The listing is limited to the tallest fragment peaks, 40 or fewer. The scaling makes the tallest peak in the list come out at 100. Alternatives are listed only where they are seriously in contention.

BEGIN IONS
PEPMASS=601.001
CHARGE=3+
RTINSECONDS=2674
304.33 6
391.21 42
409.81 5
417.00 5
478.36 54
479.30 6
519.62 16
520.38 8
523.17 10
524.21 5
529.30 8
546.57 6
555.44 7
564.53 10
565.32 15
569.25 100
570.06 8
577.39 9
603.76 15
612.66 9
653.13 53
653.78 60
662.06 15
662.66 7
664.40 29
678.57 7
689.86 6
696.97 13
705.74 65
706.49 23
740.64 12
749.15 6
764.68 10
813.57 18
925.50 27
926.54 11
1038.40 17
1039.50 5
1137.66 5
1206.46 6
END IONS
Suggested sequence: [+57.0215]-VRVGDDLILVSVSSER - 0.65
Observed mass: 1799.981 Da
Interpreted peaks: 304.33 y2 +ER | 391.21 y3 +S | 478.36 y4 +S | 577.39 y5 +V | 664.40 y6 +S | 925.50 b8 | 1038.40 b9 +L | 519.62 b9 2+ | 1137.66 b10 +V | 569.25 b10 2+ | 612.66 b11 2+ +S | 662.66 b12 2+ +V | 705.74 b13 2+ +S | 603.76 b11-H2O 2+ | 696.97 b13-H2O 2+ | 740.64 b14-H2O 2+ | 653.78 b12-H2O 2+ or b12-NH3 2+ | 479.30 y4 isotope | 926.54 b8 isotope | 1039.50 b9 isotope

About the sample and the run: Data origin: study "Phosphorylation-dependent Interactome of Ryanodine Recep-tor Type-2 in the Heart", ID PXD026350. The biological source of the sample is Mus musculus. Sample conditions: material: heart ventricle lysate. The protease used was trypsin. MS/MS on LTQ Orbitrap Discovery, fragmentation by CID. Fragment tolerance: 0.5 m/z.